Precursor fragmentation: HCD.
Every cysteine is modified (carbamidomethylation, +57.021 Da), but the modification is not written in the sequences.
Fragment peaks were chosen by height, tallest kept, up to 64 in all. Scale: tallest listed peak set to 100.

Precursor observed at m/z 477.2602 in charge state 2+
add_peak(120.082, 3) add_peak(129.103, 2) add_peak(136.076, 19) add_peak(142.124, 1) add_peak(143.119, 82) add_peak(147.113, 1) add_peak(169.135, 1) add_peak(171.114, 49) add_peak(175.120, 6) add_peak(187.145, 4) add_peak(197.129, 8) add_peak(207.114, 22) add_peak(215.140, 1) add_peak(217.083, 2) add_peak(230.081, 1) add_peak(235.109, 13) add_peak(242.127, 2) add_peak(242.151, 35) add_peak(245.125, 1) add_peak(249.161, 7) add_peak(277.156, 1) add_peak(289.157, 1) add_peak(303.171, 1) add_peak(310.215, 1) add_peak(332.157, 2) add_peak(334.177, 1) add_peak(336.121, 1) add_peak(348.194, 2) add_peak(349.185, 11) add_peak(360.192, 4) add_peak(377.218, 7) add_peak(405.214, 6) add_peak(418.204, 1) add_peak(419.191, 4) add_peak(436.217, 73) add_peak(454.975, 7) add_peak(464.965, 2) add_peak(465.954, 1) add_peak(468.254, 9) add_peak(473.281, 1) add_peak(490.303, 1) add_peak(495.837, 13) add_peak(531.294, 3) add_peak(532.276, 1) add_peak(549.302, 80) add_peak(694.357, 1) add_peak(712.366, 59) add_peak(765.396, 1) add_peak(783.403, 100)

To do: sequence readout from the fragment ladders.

Neutral precursor mass: 952.506 Da, from m/z 477.2602 at charge 2+.

The y ladder begins at 19.018 (water plus a proton) and is read from the C-terminus:
y1 175.120: +156.102 = R
y3 349.185: +174.065 = perhaps S + S
y4 436.217: +87.032 = S
y5 549.302: +113.085 = L/I
y6 712.366: +163.064 = Y
y7 783.403: +71.037 = A
Beyond the last y ion, up to the whole peptide (MH+): 170.11 = tentatively A + V, or G + L/I, order unknown

The b ions, taken from the N-terminus, build up from a proton (1.007):
b2 171.114: +170.107 = tentatively A + V, or G + L/I, order unknown
b3 242.151: +71.037 = A
b4 405.214: +163.063 = Y

Combined: [gap 170.107]AYLS[gap 174.065]R. These steps give only the mass of each gap. L stands for leucine or isoleucine, which have the same mass.

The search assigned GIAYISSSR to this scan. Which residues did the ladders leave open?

170.107: GI, 170.106 by calculation
174.065: SS, 174.064 by calculation
The peptide's calculated mass is 952.498 Da.

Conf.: secure
Annotation: 136.076 -> immonium Y; 143.119 -> a2; 171.114 -> b2; 175.120 -> y1; 207.114 -> int AY-28; 235.109 -> int AY; 242.151 -> b3; 245.125 -> y2-17; 249.161 -> int YI-28; 277.156 -> int YI; 332.157 -> y3-17; 348.194 -> int IAY; 349.185 -> y3; 377.218 -> a4; 405.214 -> b4; 418.204 -> y4-18; 419.191 -> y4-17; 436.217 -> y4; 468.254 -> parent-18^2; 531.294 -> y5-18; 532.276 -> y5-17; 549.302 -> y5; 694.357 -> y6-18; 712.366 -> y6; 765.396 -> y7-18; 783.403 -> y7